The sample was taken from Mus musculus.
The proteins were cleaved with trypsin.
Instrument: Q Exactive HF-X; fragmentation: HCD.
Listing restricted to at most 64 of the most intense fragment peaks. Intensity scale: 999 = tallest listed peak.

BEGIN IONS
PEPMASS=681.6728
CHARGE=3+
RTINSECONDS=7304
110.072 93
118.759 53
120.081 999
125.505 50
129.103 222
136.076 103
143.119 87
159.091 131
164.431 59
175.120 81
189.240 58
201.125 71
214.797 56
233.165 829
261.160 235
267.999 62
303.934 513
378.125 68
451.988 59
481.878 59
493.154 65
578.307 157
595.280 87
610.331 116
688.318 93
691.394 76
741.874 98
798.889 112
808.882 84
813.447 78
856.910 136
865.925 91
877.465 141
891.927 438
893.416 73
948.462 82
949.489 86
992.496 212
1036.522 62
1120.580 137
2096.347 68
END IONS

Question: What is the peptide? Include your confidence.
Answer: FLADDFDVKDWINAAFR - confident, 99%

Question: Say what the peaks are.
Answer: 120.081 (F immonium); 159.091 (W immonium); 175.120 (y1); 233.165 (a2); 261.160 (b2); 493.154 (DDFD internal); 578.307 (y5); 610.331 (y10^2); 691.394 (y6); 798.889 (y13^2); 877.465 (y7); 891.927 (y15^2); 948.462 (y16^2); 992.496 (y8); 1120.580 (y9)

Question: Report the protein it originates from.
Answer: Conserved oligomeric Golgi complex subunit 7 (Cog7, Q3UM29), residues 6 to 22.

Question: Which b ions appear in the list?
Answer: b2.

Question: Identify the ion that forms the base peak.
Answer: That's F immonium at m/z 120.081, in other words the immonium ion of phenylalanine.